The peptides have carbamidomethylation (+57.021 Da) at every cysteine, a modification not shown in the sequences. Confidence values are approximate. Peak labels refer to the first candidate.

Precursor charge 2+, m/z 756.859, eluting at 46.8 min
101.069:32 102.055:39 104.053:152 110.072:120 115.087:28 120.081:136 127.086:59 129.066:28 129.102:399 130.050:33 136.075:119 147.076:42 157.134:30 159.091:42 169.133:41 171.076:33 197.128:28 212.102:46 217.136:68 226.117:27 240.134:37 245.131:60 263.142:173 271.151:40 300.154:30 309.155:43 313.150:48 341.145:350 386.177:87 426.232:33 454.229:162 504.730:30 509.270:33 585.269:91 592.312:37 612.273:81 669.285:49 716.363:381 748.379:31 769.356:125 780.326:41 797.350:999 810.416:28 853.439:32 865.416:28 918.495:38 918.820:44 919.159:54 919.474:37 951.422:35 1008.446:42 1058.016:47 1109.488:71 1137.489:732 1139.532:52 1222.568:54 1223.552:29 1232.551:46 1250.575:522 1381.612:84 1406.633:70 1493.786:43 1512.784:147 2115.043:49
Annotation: {"263.142": "y2", "716.363": "y7", "271.151": "b2", "386.177": "b3", "612.273": "b5", "797.350": "b7", "951.422": "b9", "1008.446": "b10", "504.730": "b10^2", "1137.489": "b11", "1250.575": "b12", "1381.612": "b13", "245.131": "y2-18", "780.326": "b7-17", "1232.551": "b12-18", "769.356": "a7", "1109.488": "a11", "212.102": "internal PGG", "226.117": "internal QP", "300.154": "internal GEL", "341.145": "internal PGGE", "454.229": "internal PGGEL", "585.269": "internal PGGELM", "102.055": "Imm-E", "104.053": "Imm-M"}
Rank 1: NRDPEGQPGGELML
Match probability: 0.99
PTMs: none; Theoretical neutral mass: 1511.7038 Da; Precursor neutral mass: 1511.703 Da

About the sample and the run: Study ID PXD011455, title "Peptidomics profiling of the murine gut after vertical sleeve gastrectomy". Organism(s): Mus musculus. Sample conditions: extract: 80% acetonitrile supernatant, HLB solid phase extraction, reduced and alkylated peptides. Take into account that no protease digestion was applied to these peptides. Source instrument: Q Exactive.